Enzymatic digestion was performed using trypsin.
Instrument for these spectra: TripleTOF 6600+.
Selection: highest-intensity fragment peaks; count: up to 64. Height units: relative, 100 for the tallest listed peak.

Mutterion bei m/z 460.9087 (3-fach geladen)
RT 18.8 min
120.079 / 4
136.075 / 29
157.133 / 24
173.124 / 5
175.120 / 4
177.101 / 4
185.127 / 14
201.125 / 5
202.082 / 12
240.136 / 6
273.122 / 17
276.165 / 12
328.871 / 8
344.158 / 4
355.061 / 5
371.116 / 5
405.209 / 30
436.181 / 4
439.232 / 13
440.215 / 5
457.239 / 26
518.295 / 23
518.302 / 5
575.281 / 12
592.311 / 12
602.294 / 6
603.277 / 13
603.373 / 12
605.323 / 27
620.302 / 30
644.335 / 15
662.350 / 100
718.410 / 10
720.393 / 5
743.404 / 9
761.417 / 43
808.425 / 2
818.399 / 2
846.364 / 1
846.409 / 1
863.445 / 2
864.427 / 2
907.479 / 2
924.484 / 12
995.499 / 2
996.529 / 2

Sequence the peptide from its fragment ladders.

The neutral mass calculated from the precursor m/z 460.9087 and charge 3+ is 1379.704 Da.

Reading the y ions from the C-terminus, with water plus a proton (19.018) as the start:
y1 175.120: +156.102 = R
y2 276.165: +101.045 = T
y3 405.209: +129.044 = E
y4 518.295: +113.086 = L/I
y5 605.323: +87.028 = S
y6 662.350: +57.027 = G
y7 761.417: +99.067 = V
y8 924.484: +163.067 = Y
Step from the final y ion to the whole peptide (MH+): 456.23 = a stretch that the mass alone does not identify

From the N-terminus, the b series, with one proton (1.007) as its origin:
b2 185.127: +184.120 = a gap that fits A + L/I (order open)
b ion 457.239: +272.112 = a stretch that the mass alone does not identify
b ion 620.302: +163.063 = Y

These singly charged ions give only part of the sequence: [gap 184.120][gap 272.112]YVGSLETR. Any L could be I.

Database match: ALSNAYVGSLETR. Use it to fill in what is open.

184.120: AL, 184.121 by calculation
272.112: SNA, 272.112 by calculation
Calculated mass 1379.704 Da; observed 1379.704 Da.

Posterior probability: 0.99
Fragment ions: 662.350 (y6) | 761.417 (y7) | 405.209 (y3) | 620.302 (b6) | 136.075 (immonium Y) | 605.323 (y5) | 457.239 (b5) | 157.133 (a2) | 518.295 (y4) | 644.335 (y6-H2O) | 185.127 (b2) | 439.232 (b5-H2O) | 603.277 (b6-NH3) | 202.082 (internal SN) | 276.165 (y2) | 592.311 (a6) | 924.484 (y8) | 743.404 (y7-H2O) | 602.294 (b6-H2O) | 201.125 (internal LS) | 440.215 (b5-NH3) | 175.120 (y1) | 436.181 (internal SNAY) | 995.499 (y9) | 846.409 (b9-NH3)